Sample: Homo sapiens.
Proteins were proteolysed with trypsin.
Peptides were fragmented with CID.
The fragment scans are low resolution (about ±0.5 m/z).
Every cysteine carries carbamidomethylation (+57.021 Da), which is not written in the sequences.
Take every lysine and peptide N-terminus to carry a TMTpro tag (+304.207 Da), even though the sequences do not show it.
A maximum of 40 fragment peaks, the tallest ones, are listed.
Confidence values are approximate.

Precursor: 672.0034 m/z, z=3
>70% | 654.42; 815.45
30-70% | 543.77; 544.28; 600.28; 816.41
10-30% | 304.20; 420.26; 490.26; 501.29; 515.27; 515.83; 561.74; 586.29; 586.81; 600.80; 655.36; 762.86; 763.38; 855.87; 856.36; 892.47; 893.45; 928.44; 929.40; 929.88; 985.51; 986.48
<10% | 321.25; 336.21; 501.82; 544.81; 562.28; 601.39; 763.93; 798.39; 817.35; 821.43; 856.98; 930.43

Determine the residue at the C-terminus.
Residue: arginine (R).

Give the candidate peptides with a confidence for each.
DLCQAHGLPLDGEER [99%]

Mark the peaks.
{"304.20": "y2", "420.26": "b1", "490.26": "y4", "515.27": "b6^2 or b2-H2O", "543.77": "b7^2", "561.74": "y10^2", "600.28": "b8^2", "763.38": "b11^2", "815.45": "y7", "816.41": "y7+i", "821.43": "b4", "855.87": "b13^2", "892.47": "b5", "893.45": "b5+i", "928.44": "y8", "985.51": "y9", "986.48": "y9+i"}